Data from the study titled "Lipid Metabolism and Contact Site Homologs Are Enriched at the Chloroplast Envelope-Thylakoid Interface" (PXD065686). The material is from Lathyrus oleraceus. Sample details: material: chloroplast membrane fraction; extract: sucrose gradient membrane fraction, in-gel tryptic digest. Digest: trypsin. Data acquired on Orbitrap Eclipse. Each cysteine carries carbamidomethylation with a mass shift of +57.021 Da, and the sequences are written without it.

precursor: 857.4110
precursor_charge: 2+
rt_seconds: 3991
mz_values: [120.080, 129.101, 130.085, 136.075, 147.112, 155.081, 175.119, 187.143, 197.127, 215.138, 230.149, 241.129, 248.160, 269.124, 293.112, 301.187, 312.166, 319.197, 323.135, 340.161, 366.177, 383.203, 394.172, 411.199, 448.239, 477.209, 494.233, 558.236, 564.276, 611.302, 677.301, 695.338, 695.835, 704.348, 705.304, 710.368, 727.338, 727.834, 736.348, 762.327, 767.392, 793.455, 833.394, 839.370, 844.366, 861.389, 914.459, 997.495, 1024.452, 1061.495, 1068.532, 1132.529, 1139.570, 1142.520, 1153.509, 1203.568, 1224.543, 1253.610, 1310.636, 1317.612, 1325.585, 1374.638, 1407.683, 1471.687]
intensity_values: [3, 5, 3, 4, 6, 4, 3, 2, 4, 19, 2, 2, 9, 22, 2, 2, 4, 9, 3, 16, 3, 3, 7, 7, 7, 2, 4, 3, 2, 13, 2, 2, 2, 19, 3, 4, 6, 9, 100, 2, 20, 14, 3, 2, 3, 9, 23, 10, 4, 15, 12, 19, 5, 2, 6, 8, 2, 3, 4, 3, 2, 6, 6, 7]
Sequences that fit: {"EIPGNAAM[Oxidation]FGVYEATK": "99%"}
Precursor mass error: -0.3 ppm | Protein match: Mitochondrial carnitine/acylcarnitine carrier-like protein (KIW84_023946, A0A9D5B751) | Position in protein: 181-196 | Precursor neutral mass: 1712.807 Da | Order taken from the database: E1-I2
Labelled peaks:
736.348 → y(14)++
914.459 → y(8)
269.124 → int. PGN
767.392 → y(7)
1132.529 → y(10)
704.348 → y(14)-CH4SO++
215.138 → a(2)
340.161 → int. PGNA
1061.495 → y(9)
611.302 → y(5)
1068.532 → y(10)-CH4SO
997.495 → y(9)-CH4SO
248.160 → y(2)
727.834 → y(14)-NH3++
319.197 → y(3)
1203.568 → y(11)
1471.687 → y(14)
411.199 → int. PGNAA
448.239 → y(4)
1374.638 → y(13)
727.338 → y(14)-H2O++
1407.683 → y(14)-CH4SO
147.112 → y(1)
1139.570 → y(11)-CH4SO
129.101 → y(1)-H2O
155.081 → int. PG
1310.636 → y(13)-CH4SO
710.368 → y(6)
136.075 → Imm-Y
1317.612 → y(12)
558.236 → int. PGNAAM[Oxidation]
1253.610 → y(12)-CH4SO
130.085 → y(1)-NH3
120.080 → Imm-F
564.276 → b(6)-H2O
230.149 → y(2)-H2O
293.112 → int. YE
301.187 → y(3)-H2O